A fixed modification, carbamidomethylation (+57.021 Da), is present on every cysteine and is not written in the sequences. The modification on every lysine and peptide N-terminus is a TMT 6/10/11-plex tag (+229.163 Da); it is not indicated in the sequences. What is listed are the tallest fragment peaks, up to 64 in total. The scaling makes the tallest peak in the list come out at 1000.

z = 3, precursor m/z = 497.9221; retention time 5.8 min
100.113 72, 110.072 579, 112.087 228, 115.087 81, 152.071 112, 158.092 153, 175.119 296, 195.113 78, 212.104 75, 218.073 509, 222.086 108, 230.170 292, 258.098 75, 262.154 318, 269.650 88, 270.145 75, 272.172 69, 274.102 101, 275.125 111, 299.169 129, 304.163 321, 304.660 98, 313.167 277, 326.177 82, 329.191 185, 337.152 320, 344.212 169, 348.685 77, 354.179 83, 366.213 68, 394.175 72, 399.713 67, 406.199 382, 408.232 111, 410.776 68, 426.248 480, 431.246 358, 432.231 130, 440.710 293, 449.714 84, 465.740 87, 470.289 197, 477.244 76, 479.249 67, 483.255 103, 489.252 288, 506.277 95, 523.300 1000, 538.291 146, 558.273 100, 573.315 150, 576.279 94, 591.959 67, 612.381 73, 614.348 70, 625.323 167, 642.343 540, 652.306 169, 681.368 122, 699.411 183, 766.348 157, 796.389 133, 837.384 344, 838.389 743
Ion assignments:
175.119  y1 +R
329.191  y3 +PG
426.248  y4 +P
523.300  y5 +P
262.154  y5²⁺
681.368  y7 +SA
796.389  y8 +D
538.291  b3 +HGN
269.650  b3²⁺
625.323  b4 +S
313.167  b4²⁺
348.685  b5²⁺ +A
406.199  b6²⁺ +D
449.714  b7²⁺ +S
158.092  y1-NH3
506.277  y5-NH3
304.163  b4-H2O²⁺
440.710  b7-H2O²⁺
195.113  internal PP
274.102  internal SAD
110.072  immonium H
112.087  immonium R-NH3
230.170  whole tag
Sequence: HGNSADSAPPPGR
Confidence: 0.99
Modified residues: only the fixed ones | Molecular formula: C59[13C]4H99N20[15N]O21 | Precursor mass error: +1.1 ppm | Bonds covered: 9 of 12 | From protein: NLR family member X1 (Nlrx1, Q5FVQ8) | Position in protein: 51-63 | Taxon: Rattus norvegicus | Specificity: one end was not made by the enzyme | Residues the ladder does not order: H1-N3, P11-G12

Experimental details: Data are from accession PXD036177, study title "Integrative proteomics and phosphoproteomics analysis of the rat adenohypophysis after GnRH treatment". Sample species: Rattus norvegicus. The enzyme used for digestion was trypsin. Mass spectrometer: Q Exactive HF. Fragmentation method: HCD.